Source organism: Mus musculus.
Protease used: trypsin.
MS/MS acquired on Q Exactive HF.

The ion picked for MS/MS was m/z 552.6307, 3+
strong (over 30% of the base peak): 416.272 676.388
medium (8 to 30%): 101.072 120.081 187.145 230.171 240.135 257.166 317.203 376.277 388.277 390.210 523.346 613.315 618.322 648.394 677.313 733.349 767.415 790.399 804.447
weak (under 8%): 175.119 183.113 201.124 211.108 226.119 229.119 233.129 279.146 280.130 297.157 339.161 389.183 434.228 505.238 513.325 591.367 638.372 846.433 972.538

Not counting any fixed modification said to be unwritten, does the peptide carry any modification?
Yes. Modification(s): a TMT 6/10/11-plex tag on the N-terminus, oxidation on M2 and a TMT 6/10/11-plex tag on K10.

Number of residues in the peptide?
Residue count: 10.

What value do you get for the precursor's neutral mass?
Using (m/z − 1.00728) × 3, the mass is 1654.870 Da.

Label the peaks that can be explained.
ion	m/z
y1 +K[+229.1629]	376.277
y2 +F	523.346
y3 +D	638.372
y4 +E	767.415
b2 +[+229.1629]-GM[+15.9949]	434.228
b4 +QD	677.313
b5 +L	790.399
b4-CH4SO	613.315
Imm-Q	101.072
Imm-F	120.081
intact tag	230.171

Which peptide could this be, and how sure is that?
[+229.1629]-GM[+15.9949]QDLVEDFK[+229.1629] 0.99

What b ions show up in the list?
b2, b4 and b5.

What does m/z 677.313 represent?
m/z 677.313: b4, the first 4 residues (GMQD), charge 1+.

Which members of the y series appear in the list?
y1, y2, y3 and y4.